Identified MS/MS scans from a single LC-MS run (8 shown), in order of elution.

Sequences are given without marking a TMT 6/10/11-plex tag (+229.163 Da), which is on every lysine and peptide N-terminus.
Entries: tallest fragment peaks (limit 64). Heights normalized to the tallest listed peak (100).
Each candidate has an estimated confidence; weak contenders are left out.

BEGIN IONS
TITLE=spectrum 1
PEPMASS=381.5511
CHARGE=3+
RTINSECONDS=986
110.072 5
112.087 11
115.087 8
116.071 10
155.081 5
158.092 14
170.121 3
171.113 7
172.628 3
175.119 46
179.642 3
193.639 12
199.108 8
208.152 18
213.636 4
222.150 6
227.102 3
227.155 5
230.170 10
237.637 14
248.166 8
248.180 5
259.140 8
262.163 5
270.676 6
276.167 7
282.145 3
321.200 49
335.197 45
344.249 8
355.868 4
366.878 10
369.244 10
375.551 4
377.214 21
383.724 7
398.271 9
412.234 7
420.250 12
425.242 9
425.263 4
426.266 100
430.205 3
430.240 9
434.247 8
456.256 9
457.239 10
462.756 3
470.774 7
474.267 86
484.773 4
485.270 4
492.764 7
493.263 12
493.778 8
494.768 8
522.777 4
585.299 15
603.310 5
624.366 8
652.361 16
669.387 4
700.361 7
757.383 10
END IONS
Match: RGPEPTTR, 0.99
PTMs: only the fixed ones
From protein: NADH dehydrogenase [ubiquinone] 1 beta subcomplex subunit 11, mitochondrial (NDUFB11, A0A9L0RT56)
Matched peaks: {"426.266": "b(2)-NH3", "474.267": "y(4)", "175.119": "y(1)", "335.197": "b(4)^2", "377.214": "y(3)", "652.361": "b(4)-NH3", "585.299": "y(5)-H2O", "237.637": "y(4)^2", "158.092": "y(1)-NH3", "193.639": "b(1)^2", "112.087": "Imm-R-NH3", "230.170": "tag ion", "757.383": "y(7)", "457.239": "y(4)-NH3", "456.256": "y(4)-H2O", "425.242": "b(6)-H2O^2", "434.247": "b(6)^2", "259.140": "y(2)-NH3", "199.108": "internal PT", "276.167": "y(2)", "700.361": "y(6)", "383.724": "b(5)^2", "171.113": "internal PT-CO", "222.150": "b(2)^2", "270.676": "b(3)^2", "262.163": "b(3)-NH3^2", "603.310": "y(5)", "155.081": "internal GP", "213.636": "b(2)-NH3^2", "375.551": "prec-H2O^3", "669.387": "b(4)", "485.270": "b(7)^2 M+1", "484.773": "b(7)^2", "227.102": "internal PE"}

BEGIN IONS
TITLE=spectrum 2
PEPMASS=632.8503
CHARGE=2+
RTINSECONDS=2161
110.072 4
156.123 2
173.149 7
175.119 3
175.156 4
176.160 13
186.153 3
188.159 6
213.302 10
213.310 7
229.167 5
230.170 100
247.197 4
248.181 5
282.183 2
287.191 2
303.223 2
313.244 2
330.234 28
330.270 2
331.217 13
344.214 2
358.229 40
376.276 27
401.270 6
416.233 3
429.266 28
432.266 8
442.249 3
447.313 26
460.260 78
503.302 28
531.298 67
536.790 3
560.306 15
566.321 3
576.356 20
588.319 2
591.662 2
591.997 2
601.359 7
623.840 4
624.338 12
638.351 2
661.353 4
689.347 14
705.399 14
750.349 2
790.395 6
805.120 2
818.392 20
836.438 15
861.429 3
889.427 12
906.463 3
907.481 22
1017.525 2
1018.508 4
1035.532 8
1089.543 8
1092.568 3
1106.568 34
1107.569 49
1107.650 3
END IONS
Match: QAMEEAK, 0.99
PTMs: only the fixed ones
From protein: Nebulin (NEB, F6U1P4)
Matched peaks: {"230.170": "tag ion", "358.229": "b(1)", "429.266": "b(2)", "330.234": "a(1)", "376.276": "y(1)", "447.313": "y(2)", "907.481": "y(6)", "576.356": "y(3)", "818.392": "b(5)", "836.438": "y(5)", "560.306": "b(3)", "705.399": "y(4)", "689.347": "b(4)", "889.427": "b(6)", "624.338": "prec-NH3^2", "401.270": "a(2)", "790.395": "a(5)", "661.353": "a(4)", "861.429": "a(6)"}

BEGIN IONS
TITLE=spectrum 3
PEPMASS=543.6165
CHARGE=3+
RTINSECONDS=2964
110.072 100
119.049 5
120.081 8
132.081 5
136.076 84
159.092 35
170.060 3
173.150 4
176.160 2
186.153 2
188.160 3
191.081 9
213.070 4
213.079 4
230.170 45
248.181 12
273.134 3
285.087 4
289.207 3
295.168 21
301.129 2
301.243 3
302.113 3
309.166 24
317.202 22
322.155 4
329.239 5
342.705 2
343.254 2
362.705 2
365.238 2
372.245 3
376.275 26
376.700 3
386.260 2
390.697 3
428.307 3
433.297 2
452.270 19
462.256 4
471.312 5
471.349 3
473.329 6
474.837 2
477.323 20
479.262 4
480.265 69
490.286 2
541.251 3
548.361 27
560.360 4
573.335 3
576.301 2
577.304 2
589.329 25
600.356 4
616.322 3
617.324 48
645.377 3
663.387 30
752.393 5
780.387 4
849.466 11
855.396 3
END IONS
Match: SYHYWDATK, 0.99
PTMs: only the fixed ones
Matched peaks: {"110.072": "Imm-H", "136.076": "Imm-Y", "480.265": "b(2)", "617.324": "b(3)", "230.170": "tag ion", "159.092": "Imm-W", "663.387": "y(4)", "548.361": "y(3)", "376.275": "y(1)", "589.329": "a(3)", "309.166": "b(3)^2", "317.202": "b(1)", "477.323": "y(2)", "452.270": "a(2)", "849.466": "y(5)", "752.393": "a(4)", "462.256": "b(2)-H2O", "780.387": "b(4)", "645.377": "y(4)-H2O", "541.251": "b(6)^2", "289.207": "a(1)", "390.697": "b(4)^2", "273.134": "internal YH-CO", "302.113": "internal WD", "301.129": "internal YH"}

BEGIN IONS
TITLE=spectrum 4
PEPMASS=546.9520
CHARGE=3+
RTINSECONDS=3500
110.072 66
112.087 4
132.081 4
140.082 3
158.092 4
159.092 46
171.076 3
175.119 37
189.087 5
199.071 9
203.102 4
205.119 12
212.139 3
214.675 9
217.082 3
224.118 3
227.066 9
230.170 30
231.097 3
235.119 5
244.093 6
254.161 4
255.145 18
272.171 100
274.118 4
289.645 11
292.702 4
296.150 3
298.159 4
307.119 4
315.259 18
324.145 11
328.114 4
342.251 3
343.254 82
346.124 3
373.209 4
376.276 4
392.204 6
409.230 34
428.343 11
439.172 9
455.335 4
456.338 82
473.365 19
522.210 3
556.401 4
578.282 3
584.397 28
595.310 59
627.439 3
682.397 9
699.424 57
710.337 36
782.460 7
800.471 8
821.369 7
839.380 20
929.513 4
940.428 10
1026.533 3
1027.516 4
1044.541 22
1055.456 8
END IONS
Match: LIQDTEDWHPR, 0.99
PTMs: only the fixed ones
From protein: PDZ and LIM domain 5 (PDLIM5, A0A5F5PHG7)
Matched peaks: {"272.171": "y(2)", "343.254": "b(1)", "456.338": "b(2)", "110.072": "Imm-H", "595.310": "y(4)", "699.424": "b(4)", "159.092": "Imm-W", "175.119": "y(1)", "710.337": "y(5)", "409.230": "y(3)", "230.170": "tag ion", "584.397": "b(3)", "1044.541": "b(7)", "839.380": "y(6)", "315.259": "a(1)", "255.145": "y(2)-NH3", "205.119": "y(3)^2", "324.145": "internal WH", "289.645": "y(4)-NH3^2", "428.343": "a(2)", "940.428": "y(7)", "682.397": "b(4)-NH3", "199.071": "internal DT-H2O", "439.172": "internal DWH", "1055.456": "y(8)", "800.471": "b(5)", "821.369": "y(6)-H2O", "782.460": "b(5)-H2O", "392.204": "y(3)-NH3", "244.093": "internal QD", "235.119": "internal HP", "189.087": "internal DT-CO", "929.513": "b(6)", "254.161": "y(2)-H2O", "298.159": "y(4)^2", "203.102": "internal TE-CO", "1027.516": "b(7)-NH3", "556.401": "a(3)", "158.092": "y(1)-NH3", "328.114": "internal DTE-H2O", "112.087": "Imm-R-NH3", "296.150": "internal WH-CO", "1026.533": "b(7)-H2O", "231.097": "internal TE", "217.082": "internal DT", "578.282": "y(4)-NH3", "346.124": "internal DTE"}

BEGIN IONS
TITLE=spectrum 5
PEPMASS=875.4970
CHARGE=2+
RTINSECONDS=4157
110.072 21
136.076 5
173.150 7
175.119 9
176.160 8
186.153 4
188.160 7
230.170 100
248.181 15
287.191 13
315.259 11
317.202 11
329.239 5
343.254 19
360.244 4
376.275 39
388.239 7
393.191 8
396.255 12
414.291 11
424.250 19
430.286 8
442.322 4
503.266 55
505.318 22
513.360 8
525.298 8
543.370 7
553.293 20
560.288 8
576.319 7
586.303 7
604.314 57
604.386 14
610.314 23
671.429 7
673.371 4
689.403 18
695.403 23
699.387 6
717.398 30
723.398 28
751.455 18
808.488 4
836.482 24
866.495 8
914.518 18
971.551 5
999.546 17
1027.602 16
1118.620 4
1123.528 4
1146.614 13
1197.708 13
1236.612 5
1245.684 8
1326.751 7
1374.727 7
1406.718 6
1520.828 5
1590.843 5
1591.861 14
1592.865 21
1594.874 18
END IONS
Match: GHEGILYFVEK, 0.99
PTMs: only the fixed ones
From protein: Myomesin-1 (MYOM1, A0A9L0SLX0)
Matched peaks: {"230.170": "tag ion", "376.275": "y(1)", "723.398": "b(5)", "836.482": "b(6)", "610.314": "b(4)", "695.403": "a(5)", "505.318": "y(2)", "110.072": "Imm-H", "553.293": "b(3)", "424.250": "b(2)", "914.518": "y(5)", "751.455": "y(4)", "999.546": "b(7)", "1027.602": "y(6)", "604.386": "y(3)", "1197.708": "y(8)", "1146.614": "b(8)", "287.191": "b(1)", "396.255": "a(2)", "525.298": "a(3)", "866.495": "prec-H2O^2", "1245.684": "b(9)", "1326.751": "y(9)", "1374.727": "b(10)", "136.076": "Imm-Y", "971.551": "a(7)", "808.488": "a(6)", "1118.620": "a(8)"}

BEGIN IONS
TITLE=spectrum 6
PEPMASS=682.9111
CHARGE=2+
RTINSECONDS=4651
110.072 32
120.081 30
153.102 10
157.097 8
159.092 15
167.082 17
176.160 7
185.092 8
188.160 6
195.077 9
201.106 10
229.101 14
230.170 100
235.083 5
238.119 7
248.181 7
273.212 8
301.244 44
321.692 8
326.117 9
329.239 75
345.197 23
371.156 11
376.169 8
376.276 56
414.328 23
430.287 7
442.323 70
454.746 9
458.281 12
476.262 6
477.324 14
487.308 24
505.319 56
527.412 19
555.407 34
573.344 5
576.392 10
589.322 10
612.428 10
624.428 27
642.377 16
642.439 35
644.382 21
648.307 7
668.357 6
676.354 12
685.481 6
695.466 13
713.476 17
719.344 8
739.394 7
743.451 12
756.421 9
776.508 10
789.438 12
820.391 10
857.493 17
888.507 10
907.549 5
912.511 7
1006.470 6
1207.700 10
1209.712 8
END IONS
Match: DLMSLVTK, 0.99
PTMs: only the fixed ones
From protein: Phosphorylase b kinase regulatory subunit (PHKA1, A0A3Q2IC82)
Matched peaks: {"230.170": "tag ion", "376.276": "y(1)", "345.197": "b(1)", "477.324": "y(2)", "458.281": "b(2)", "789.438": "b(5)", "676.354": "b(4)", "576.392": "y(3)", "888.507": "b(6)", "776.508": "y(5)", "589.322": "b(3)", "430.287": "a(2)", "907.549": "y(6)"}

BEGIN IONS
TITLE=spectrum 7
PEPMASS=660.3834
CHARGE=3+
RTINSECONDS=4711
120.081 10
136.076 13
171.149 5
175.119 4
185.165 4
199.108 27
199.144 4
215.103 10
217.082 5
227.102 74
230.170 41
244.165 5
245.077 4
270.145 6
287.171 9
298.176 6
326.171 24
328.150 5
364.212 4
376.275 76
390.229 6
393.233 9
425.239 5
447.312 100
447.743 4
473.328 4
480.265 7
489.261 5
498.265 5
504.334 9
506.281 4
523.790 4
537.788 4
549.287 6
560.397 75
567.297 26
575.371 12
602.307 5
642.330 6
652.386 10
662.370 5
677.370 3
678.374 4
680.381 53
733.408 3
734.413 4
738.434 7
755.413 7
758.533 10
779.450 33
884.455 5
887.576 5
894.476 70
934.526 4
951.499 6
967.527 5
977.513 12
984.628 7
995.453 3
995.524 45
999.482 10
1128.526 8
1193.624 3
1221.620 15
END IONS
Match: YSSIVDTPEVVLAK, 0.99
PTMs: only the fixed ones
From protein: Nebulin (NEB, F6U1P4)
Matched peaks: {"447.312": "y(2)", "376.275": "y(1)", "560.397": "y(3)", "227.102": "internal PE", "894.476": "b(6)", "680.381": "b(4)", "995.524": "b(7)", "230.170": "tag ion", "779.450": "b(5)", "199.108": "internal TP", "567.297": "b(3)", "326.171": "internal PEV", "1221.620": "b(9)", "136.076": "Imm-Y", "977.513": "b(7)-H2O", "758.533": "y(5)", "215.103": "internal VD", "652.386": "a(4)", "393.233": "b(1)", "984.628": "y(7)", "480.265": "b(2)", "549.287": "b(3)-H2O", "662.370": "b(4)-H2O", "967.527": "a(7)", "328.150": "internal TPE", "171.149": "internal VV-CO", "887.576": "y(6)", "217.082": "internal DT", "425.239": "internal PEVV", "199.144": "internal VV", "1193.624": "a(9)"}

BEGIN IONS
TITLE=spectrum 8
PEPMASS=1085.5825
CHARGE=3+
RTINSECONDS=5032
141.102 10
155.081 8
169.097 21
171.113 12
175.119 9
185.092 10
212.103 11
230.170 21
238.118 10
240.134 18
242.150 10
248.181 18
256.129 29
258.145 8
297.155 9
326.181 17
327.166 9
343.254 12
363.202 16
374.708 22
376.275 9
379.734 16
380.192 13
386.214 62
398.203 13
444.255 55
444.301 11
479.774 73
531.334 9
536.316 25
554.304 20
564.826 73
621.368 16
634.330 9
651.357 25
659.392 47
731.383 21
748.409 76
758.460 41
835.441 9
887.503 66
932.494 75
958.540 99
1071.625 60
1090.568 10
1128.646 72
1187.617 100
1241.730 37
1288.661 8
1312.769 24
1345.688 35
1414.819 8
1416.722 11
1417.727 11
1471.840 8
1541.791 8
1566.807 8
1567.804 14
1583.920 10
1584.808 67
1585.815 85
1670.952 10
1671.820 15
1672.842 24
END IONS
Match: LTSQVEALGLATGLSPAAGTPGTPSPPPAPGGR, 0.99
PTMs: only the fixed ones
From protein: Smoothelin like 2 (SMTNL2, A0A3Q2H2M7)
Matched peaks: {"1187.617": "y(13)", "958.540": "b(7)", "1585.815": "y(18) M+1", "748.409": "y(8)", "932.494": "y(10)", "1128.646": "b(9)", "1584.808": "y(18)", "887.503": "b(6)", "386.214": "y(4)", "1071.625": "b(8)", "659.392": "b(4)", "758.460": "b(5)", "1241.730": "b(10)", "1345.688": "y(15)", "256.129": "internal SPA", "651.357": "y(7)", "1312.769": "b(11)", "374.708": "y(8)^2", "169.097": "internal PA", "230.170": "tag ion", "731.383": "y(8)-NH3", "554.304": "y(6)", "240.134": "internal PAA", "326.181": "y(7)^2", "363.202": "internal PPPA", "1567.804": "y(18)-H2O M+1", "398.203": "internal PAAGT", "380.192": "internal PAPGG", "171.113": "internal LG", "343.254": "b(1)", "1417.727": "y(16) M+1", "1416.722": "y(16)", "212.103": "internal PGG", "444.301": "b(2)", "1583.920": "b(14)", "238.118": "internal SPA-H2O", "242.150": "internal ALG", "1090.568": "y(12)", "141.102": "internal PA-CO", "185.092": "internal SP", "1670.952": "b(15)", "835.441": "y(9)", "634.330": "y(7)-NH3", "175.119": "y(1)", "327.166": "internal SPAA", "531.334": "b(3)", "297.155": "internal PAAG", "155.081": "internal PG", "1566.807": "y(18)-H2O", "258.145": "internal GLS", "1288.661": "y(14)"}

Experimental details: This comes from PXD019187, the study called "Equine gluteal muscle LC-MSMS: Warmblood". Species sampled: Equus caballus. Experimental condition: strain: Warmblood; material: gluteus medius muscle; mixed groups: myofibrillar myopathy and control horses in one TMT10 set; extract: RIPA buffer protein extract, tryptic peptides. Cleaved with trypsin. Acquired on Q Exactive HF.